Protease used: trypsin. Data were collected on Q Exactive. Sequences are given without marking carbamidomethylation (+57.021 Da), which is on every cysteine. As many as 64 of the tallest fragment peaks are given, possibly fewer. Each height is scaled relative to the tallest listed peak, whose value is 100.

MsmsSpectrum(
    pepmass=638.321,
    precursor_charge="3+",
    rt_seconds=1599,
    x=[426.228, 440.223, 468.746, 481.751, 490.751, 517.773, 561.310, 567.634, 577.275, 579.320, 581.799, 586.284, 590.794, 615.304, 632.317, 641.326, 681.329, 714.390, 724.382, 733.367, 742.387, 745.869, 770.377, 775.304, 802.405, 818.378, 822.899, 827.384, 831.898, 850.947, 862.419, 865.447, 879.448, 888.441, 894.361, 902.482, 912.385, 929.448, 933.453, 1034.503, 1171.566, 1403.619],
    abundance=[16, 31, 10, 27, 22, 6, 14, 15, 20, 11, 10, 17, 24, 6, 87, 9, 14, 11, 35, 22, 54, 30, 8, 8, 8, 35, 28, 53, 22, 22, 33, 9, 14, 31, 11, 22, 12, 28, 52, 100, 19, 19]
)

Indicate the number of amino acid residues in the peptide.
It contains 16 residues.

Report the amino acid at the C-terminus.
Lysine, i.e. K.

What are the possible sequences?
HLNLTYHTAETQEDIK
ID confidence: 99%

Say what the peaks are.
632.32: y5, 733.37: y6, 862.42: y7, 933.45: y8, 1034.50: y9, 1171.57: y10, 586.28: y10 2+, 831.90: y14 2+, 888.44: y15 2+, 579.32: b5, 742.39: b6, 879.45: b7, 440.22: b7 2+, 490.75: b8 2+, 590.79: b10 2+, 641.33: b11 2+, 827.38: b14 2+, 615.30: y5-NH3, 577.28: y10-H2O 2+, 822.90: y14-H2O 2+, 561.31: b5-H2O, 724.38: b6-H2O, 481.75: b8-H2O 2+, 818.38: b14-H2O 2+, 714.39: a6

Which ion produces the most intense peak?
It is y9 at m/z 1034.503: the last 9 residues (TAETQEDIK), charge 1+.

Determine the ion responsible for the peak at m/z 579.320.
Assignment for m/z 579.320: b5, i.e. the first 5 residues (HLNLT), charge 1+.

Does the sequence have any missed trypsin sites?
Zero missed sites.

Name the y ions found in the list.
y5, y6, y7, y8, y9, y10, y14 and y15.